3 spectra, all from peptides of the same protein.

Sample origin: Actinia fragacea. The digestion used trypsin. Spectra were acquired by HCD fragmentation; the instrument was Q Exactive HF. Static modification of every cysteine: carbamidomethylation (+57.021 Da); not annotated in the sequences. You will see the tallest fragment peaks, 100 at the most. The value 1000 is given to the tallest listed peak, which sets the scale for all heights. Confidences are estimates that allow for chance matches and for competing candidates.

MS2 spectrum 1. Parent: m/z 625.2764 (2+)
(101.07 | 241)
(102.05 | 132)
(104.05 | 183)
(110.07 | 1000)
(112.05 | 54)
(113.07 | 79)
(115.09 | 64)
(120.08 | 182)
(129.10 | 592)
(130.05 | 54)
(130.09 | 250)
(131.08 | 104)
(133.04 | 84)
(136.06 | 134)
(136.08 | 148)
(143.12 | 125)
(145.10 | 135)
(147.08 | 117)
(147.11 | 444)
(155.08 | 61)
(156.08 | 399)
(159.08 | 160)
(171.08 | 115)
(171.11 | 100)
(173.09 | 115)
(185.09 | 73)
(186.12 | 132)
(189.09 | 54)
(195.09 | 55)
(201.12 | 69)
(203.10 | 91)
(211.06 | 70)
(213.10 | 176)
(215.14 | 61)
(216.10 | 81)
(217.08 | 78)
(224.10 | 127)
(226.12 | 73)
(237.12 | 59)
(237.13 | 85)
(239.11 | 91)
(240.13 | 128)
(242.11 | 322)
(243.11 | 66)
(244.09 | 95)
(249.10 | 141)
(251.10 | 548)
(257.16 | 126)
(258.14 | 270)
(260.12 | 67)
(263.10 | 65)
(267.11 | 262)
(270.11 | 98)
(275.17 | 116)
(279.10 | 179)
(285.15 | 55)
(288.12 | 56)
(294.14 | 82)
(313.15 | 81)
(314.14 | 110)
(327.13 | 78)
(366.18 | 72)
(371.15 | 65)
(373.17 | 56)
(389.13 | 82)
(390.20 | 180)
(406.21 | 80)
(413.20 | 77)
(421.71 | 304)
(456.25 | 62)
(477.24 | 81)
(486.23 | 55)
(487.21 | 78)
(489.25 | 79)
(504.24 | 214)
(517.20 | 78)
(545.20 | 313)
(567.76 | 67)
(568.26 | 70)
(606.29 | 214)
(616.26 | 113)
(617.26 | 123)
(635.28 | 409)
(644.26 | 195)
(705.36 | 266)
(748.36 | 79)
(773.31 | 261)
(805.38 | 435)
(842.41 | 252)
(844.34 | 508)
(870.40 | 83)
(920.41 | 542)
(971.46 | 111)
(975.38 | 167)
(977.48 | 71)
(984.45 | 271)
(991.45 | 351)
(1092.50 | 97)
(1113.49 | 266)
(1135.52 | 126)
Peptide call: DYEHVEAMQK - confident, 99%
Peak identities: 101.07 -> imm. Q; 102.05 -> imm. E; 104.05 -> imm. M; 110.07 -> imm. H; 129.10 -> y1-H2O; 130.09 -> y1-NH3; 136.08 -> imm. Y; 147.11 -> y1; 251.10 -> a2; 257.16 -> y2-H2O; 258.14 -> y2-NH3; 275.17 -> y2; 279.10 -> b2; 366.18 -> internal-EHV; 406.21 -> y3; 413.20 -> y7-NH3²⁺; 421.71 -> y7²⁺; 477.24 -> y4; 486.23 -> y8²⁺; 517.20 -> a4; 545.20 -> b4; 567.76 -> y9²⁺; 606.29 -> y5; 616.26 -> precursor-H2O²⁺; 644.26 -> b5; 705.36 -> y6; 773.31 -> b6; 842.41 -> y7; 844.34 -> b7; 971.46 -> y8; 975.38 -> b8

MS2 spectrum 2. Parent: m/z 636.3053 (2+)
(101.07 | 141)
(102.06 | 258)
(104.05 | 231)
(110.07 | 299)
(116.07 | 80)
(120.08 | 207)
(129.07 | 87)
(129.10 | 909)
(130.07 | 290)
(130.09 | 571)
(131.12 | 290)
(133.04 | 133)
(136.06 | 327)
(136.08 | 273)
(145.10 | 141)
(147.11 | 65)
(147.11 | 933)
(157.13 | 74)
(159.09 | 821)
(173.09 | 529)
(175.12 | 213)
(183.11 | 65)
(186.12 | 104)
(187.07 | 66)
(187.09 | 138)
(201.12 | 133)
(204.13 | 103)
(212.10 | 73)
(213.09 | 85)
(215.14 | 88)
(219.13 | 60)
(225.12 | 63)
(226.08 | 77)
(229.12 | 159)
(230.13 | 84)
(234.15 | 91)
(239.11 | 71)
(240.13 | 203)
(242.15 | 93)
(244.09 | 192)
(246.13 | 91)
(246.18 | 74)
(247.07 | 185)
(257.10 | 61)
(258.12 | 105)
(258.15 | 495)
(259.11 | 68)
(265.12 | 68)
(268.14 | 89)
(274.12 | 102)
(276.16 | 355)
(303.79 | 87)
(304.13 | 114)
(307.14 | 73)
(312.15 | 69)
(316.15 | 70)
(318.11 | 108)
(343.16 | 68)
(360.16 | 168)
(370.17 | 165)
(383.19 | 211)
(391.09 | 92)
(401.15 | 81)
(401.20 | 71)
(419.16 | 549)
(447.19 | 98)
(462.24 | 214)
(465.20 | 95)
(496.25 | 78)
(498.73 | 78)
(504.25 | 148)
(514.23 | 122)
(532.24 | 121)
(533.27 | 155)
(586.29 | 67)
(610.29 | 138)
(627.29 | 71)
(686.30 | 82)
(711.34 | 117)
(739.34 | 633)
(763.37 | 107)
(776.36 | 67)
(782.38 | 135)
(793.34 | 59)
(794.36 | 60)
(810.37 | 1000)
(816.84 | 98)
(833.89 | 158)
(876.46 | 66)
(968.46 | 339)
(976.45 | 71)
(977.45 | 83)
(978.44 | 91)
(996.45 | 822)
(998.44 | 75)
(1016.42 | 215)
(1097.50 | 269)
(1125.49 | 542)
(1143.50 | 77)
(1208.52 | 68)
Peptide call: [Gln->pyro-Glu]-QREVNEAWEK - confident, 99%
Peak identities: 101.07 -> imm. Q; 102.06 -> imm. E; 129.10 -> y1-H2O; 130.09 -> y1-NH3; 147.11 -> y1; 159.09 -> imm. W; 258.15 -> y2-H2O; 268.14 -> b2; 276.16 -> y2; 343.16 -> internal-EVN; 370.17 -> b6²⁺; 462.24 -> y3; 496.25 -> b4; 498.73 -> b8²⁺; 533.27 -> y4; 610.29 -> b5; 627.29 -> precursor-H2O²⁺; 711.34 -> a6; 739.34 -> b6; 776.36 -> y6; 782.38 -> a7; 793.34 -> b7-NH3; 810.37 -> b7; 968.46 -> a8; 978.44 -> b8-H2O; 996.45 -> b8; 1097.50 -> a9; 1125.49 -> b9

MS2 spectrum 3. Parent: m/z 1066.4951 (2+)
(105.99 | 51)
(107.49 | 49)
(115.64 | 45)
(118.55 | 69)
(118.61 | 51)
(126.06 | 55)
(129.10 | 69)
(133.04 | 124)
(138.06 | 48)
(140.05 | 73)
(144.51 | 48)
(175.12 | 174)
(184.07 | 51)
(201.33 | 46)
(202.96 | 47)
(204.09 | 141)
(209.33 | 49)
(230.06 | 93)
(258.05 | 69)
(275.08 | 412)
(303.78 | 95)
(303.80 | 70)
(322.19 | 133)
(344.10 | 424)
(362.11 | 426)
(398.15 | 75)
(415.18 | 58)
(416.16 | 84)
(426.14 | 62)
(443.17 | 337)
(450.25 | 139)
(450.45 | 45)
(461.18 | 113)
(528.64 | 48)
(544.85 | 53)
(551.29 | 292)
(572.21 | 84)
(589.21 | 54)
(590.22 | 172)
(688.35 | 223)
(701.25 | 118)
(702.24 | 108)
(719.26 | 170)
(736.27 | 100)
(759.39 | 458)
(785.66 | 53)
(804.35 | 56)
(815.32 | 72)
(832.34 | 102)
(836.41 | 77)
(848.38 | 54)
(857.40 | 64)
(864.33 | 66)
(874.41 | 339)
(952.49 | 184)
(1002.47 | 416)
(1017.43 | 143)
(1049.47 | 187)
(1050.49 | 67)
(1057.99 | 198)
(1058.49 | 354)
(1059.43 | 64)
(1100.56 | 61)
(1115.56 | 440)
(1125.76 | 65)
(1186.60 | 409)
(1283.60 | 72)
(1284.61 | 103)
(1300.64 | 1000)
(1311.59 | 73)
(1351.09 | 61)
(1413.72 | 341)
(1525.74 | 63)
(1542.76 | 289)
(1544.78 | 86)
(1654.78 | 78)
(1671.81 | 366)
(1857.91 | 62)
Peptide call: CNSVEEINALQDAHTQFR - confident, 99%
Peak identities: 133.04 -> a1; 175.12 -> y1; 258.05 -> b2-NH3; 275.08 -> b2; 322.19 -> y2; 344.10 -> b3-H2O; 362.11 -> b3; 443.17 -> b4-H2O; 450.25 -> y3; 461.18 -> b4; 551.29 -> y4; 572.21 -> b5-H2O; 590.22 -> b5; 688.35 -> y5; 701.25 -> b6-H2O; 702.24 -> b6-NH3; 719.26 -> b6; 759.39 -> y6; 804.35 -> a7; 815.32 -> b7-NH3; 832.34 -> b7; 836.41 -> y14²⁺; 857.40 -> y7-NH3; 874.41 -> y7; 1002.47 -> y8; 1017.43 -> b9; 1057.99 -> precursor-NH3²⁺; 1058.49 -> precursor-NH3²⁺+i; 1115.56 -> y9; 1186.60 -> y10; 1283.60 -> y11-NH3; 1284.61 -> y11-NH3+i; 1300.64 -> y11; 1413.72 -> y12; 1525.74 -> y13-NH3; 1542.76 -> y13; 1654.78 -> y14-NH3; 1671.81 -> y14; 1857.91 -> y16

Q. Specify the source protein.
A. Spectrin alpha chain, non-erythrocytic 1-like (LOC116308157, A0A6P8J9G7, Actinia tenebrosa).